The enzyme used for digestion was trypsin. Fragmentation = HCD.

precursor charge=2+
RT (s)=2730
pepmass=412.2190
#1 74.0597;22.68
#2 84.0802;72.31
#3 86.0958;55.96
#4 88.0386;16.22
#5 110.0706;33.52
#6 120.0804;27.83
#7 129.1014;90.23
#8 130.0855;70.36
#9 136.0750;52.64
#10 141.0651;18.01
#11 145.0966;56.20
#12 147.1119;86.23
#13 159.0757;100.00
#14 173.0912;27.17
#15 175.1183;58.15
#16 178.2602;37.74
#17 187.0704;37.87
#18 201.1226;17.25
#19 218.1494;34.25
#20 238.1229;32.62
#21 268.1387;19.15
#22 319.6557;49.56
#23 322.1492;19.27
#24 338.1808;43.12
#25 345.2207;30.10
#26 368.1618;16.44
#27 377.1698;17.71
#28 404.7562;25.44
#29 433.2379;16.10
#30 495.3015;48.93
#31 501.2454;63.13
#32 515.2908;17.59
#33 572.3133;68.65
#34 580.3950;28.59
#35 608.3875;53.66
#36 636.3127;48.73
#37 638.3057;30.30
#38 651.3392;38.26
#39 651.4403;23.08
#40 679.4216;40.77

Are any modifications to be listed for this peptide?
Modifications to report: none.

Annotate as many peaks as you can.
y1-H2O+ = 129.1014 | y1+ = 147.1119 | imm. K-NH3 = 84.0802 | y1-NH3+ = 130.0855 | a2+ = 145.0966 | y6+ = 651.3392 | y2+ = 218.1494 | imm. F = 120.0804 | b2+ = 173.0912 | a1+ = 74.0597 | y2-NH3+ = 201.1226 | y4+ = 433.2379

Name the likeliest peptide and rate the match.
TAAFTNAK (prob. 98%)

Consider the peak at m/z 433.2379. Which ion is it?
m/z 433.2379 is assigned as y4+, that is, the last 4 residues (TNAK), charge 1+.

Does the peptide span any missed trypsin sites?
None.